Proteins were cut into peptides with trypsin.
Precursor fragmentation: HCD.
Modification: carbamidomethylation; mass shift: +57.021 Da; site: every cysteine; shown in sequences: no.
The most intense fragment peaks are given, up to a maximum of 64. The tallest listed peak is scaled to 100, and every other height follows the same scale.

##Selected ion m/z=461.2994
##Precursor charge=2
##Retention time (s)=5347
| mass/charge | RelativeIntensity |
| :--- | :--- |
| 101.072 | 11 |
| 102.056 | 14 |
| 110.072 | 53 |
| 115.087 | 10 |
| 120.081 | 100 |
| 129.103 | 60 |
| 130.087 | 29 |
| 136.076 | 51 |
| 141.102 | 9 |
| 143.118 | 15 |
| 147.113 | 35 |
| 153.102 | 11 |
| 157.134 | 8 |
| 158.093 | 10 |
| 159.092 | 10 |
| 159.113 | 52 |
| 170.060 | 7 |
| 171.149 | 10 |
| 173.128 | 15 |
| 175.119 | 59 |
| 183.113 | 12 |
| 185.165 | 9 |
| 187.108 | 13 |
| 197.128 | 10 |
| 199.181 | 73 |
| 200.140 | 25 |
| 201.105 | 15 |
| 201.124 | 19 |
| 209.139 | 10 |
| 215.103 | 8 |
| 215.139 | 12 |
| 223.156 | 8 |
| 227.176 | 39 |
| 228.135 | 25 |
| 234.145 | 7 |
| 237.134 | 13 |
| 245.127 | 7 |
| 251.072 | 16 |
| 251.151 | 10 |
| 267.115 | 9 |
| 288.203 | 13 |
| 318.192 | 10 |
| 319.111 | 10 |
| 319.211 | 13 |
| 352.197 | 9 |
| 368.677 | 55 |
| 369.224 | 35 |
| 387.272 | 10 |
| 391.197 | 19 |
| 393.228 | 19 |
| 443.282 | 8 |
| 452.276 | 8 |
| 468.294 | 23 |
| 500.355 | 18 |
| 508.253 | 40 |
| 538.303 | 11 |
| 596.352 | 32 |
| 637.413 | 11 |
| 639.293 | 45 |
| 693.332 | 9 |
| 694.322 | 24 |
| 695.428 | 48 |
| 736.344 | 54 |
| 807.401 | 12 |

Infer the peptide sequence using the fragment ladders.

The 2+ precursor at m/z 461.2994 corresponds to a neutral mass of 920.584 Da.

Here is the y series, read from the C-terminus and starting from water plus a proton (19.018):
y1 175.119: +156.101 = R
y3 369.224: +194.105 = tentatively P + P
y4 468.294: +99.070 = V
y5 596.352: +128.058 = Q
Between the last y ion and the whole peptide (MH+): 325.24 = residues not identified by this step

From these steps alone: [gap 325.24]QV[gap 194.105]R.

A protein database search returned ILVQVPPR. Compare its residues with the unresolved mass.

325.24 Da is ILV, whose residues add up to 325.237.
194.105 Da is PP, whose residues add up to 194.106.
Its calculated mass is 920.581 Da, and the precursor gives 920.584.

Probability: 0.99
What each peak is: y1 175.119, y3 369.224, y4 468.294, y5 596.352, b2 227.176, y1-NH3 158.093, y3-NH3 352.197, a2 199.181, imm(Q) 101.072